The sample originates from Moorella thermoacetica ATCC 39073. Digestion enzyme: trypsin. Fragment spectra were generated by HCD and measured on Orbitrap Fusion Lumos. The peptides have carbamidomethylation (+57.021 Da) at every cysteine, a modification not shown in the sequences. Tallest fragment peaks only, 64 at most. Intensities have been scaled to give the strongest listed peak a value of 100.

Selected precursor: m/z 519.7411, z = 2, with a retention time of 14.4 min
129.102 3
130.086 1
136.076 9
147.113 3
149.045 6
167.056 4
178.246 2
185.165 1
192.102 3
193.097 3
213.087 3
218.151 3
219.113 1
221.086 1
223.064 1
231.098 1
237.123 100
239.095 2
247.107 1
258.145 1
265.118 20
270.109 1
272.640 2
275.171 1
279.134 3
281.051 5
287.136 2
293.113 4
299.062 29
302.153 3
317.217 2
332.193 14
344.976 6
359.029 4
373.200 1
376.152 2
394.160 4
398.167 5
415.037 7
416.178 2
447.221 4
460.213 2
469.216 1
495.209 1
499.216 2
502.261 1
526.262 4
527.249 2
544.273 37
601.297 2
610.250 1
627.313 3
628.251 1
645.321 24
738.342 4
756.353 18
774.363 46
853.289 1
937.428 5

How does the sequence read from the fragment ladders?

The precursor ion (m/z 519.7411, charge 2+) has a neutral mass of 1037.468 Da.

y ladder, starting at 19.018 for water plus a proton, read from the C-terminus:
y1 147.113: +128.095 = K
y2 275.171: +128.058 = Q
y3 332.193: +57.022 = G
y4 447.221: +115.028 = D
y5 544.273: +97.052 = P
y6 645.321: +101.048 = T
y7 774.363: +129.042 = E
y8 937.428: +163.065 = Y
Subtracting the last y ion from MH+: 101.05 = T

b ladder (N-terminus first), start = proton (1.007):
b2 265.118: +264.111 = possibly T + Y
b3 394.160: +129.042 = E
b4 495.209: +101.049 = T

Answer: the peptide is TYETPDGQK, with calculated mass 1037.467 Da.

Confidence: very high
Annotated peaks:
ion	m/z
y(1)-H2O	129.102
y(1)-NH3	130.086
imm(Y)	136.076
y(1)	147.113
int PD	213.087
int ET	231.098
a(2)	237.123
b(2)-H2O	247.107
y(2)-NH3	258.145
b(2)	265.118
int PDG	270.109
y(5) 2+	272.640
y(2)	275.171
int YE	293.113
y(3)	332.193
b(3)-H2O	376.152
b(3)	394.160
int PDGQ	398.167
y(4)	447.221
y(8)-H2O 2+	460.213
y(8) 2+	469.216
b(4)	495.209
y(5)-H2O	526.262
y(5)-NH3	527.249
y(5)	544.273
y(6)-H2O	627.313
y(6)	645.321
y(7)-H2O	756.353
y(7)	774.363
y(8)	937.428